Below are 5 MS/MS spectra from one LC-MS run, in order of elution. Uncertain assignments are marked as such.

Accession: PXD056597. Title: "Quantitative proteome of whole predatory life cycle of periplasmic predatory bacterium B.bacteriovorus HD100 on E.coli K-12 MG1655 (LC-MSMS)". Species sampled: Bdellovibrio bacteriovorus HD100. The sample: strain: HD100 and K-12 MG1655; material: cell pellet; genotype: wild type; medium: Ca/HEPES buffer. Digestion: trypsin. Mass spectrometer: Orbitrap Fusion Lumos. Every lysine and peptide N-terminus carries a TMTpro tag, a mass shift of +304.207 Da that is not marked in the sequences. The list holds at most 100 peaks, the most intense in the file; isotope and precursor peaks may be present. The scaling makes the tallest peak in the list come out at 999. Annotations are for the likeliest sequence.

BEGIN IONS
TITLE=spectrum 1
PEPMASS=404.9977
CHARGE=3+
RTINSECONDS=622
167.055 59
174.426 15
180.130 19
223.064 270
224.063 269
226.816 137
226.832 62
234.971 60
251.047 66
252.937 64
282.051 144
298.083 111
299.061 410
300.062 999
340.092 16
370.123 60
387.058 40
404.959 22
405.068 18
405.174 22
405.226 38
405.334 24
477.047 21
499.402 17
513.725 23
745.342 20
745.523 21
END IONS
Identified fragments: no assignments
Suggested sequence: no reliable match

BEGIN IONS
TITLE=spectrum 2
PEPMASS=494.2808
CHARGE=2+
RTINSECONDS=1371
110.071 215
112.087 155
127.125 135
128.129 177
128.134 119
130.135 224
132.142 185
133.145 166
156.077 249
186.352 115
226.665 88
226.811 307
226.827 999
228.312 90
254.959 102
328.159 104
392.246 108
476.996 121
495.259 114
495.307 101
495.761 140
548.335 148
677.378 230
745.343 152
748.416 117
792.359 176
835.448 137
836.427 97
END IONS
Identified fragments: no assignments
Suggested sequence: unidentified

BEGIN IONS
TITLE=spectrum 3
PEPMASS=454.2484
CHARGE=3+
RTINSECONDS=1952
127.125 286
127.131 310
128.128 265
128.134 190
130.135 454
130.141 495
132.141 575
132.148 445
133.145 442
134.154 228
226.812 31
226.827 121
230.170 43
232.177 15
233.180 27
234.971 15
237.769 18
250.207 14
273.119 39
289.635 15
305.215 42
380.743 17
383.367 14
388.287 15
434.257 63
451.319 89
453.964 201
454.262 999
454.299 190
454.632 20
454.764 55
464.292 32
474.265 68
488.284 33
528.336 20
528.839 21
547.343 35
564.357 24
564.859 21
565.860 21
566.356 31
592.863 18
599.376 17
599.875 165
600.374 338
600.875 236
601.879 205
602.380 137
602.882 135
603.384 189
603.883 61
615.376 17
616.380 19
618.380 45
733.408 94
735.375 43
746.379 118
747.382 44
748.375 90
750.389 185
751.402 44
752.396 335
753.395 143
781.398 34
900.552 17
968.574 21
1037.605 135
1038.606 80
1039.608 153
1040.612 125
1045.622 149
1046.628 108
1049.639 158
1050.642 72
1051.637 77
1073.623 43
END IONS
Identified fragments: no assignments
Suggested sequence: not identified

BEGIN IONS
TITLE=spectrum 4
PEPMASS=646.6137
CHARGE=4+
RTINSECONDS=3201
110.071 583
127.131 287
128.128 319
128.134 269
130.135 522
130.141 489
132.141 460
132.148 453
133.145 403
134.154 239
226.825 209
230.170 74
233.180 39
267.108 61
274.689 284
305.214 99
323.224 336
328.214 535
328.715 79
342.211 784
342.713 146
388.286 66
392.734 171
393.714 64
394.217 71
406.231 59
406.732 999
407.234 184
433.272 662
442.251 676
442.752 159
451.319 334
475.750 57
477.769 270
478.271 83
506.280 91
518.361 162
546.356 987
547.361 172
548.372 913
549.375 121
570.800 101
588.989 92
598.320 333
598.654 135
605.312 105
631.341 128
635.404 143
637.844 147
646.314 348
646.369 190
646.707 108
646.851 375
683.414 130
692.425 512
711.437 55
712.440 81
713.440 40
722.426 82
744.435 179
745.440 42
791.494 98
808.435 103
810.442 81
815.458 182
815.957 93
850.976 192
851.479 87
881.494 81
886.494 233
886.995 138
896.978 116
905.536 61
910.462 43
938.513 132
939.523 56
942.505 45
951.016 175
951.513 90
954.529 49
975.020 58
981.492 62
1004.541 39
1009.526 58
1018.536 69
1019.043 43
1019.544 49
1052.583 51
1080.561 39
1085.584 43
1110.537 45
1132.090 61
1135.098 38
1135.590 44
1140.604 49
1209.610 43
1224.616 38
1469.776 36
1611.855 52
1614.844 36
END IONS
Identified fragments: no assignments
Suggested sequence: unidentified

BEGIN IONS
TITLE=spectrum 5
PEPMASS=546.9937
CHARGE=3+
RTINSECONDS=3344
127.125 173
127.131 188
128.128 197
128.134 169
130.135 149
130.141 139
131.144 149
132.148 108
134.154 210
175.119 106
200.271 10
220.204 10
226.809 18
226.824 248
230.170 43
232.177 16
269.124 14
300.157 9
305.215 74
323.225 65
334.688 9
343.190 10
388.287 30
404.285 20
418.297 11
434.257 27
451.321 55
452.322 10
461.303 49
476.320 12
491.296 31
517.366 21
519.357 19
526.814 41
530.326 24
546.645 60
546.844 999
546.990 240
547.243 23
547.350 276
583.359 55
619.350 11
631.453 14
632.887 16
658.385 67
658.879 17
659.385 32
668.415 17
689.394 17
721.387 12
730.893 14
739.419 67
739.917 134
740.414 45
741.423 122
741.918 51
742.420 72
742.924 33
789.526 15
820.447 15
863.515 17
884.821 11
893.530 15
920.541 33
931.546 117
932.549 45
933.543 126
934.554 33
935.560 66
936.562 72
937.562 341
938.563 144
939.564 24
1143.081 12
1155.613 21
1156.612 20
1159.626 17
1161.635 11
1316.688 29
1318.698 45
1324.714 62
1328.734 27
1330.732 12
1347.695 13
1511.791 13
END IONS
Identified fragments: no assignments
Suggested sequence: no peptide assigned